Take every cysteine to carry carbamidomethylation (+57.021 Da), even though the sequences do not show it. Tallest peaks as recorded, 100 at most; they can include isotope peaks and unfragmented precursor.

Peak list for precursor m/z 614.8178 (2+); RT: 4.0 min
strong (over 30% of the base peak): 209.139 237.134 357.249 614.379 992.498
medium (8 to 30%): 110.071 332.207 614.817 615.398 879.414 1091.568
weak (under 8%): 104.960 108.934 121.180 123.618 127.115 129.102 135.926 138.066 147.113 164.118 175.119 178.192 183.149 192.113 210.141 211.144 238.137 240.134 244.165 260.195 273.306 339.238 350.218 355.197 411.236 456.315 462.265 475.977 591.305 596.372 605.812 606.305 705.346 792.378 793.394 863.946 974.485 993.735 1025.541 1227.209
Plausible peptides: {"HVLSSNESSLR": "very strong, 99%"}
Elemental formula: C50H85N17O19
Error: +0.2 ppm
Backbone bonds with an ion: 8 of 10
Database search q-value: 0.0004
Residues whose order the peaks leave open: S8-L10
Explained peaks:
- y9, 992.498
- a2, 209.139
- b2, 237.134
- y8, 879.414
- imm H, 110.071
- y10, 1091.568
- b3-H2O, 332.207
- parent^2+, 614.817
- y9-H2O, 974.485
- y1, 175.119
- y7, 792.378
- y4, 462.265
- a2 M+1, 210.141
- b2 M+1, 238.137
- b3, 350.218
- y6, 705.346
- parent-H2O^2+, 605.812
- y5, 591.305
- parent-NH3^2+, 606.305

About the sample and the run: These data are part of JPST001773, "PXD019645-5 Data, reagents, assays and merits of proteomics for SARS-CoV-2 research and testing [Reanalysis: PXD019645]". Peptides were generated by digestion with trypsin. The mass spectrometer used for acquisition was Orbitrap Fusion Lumos.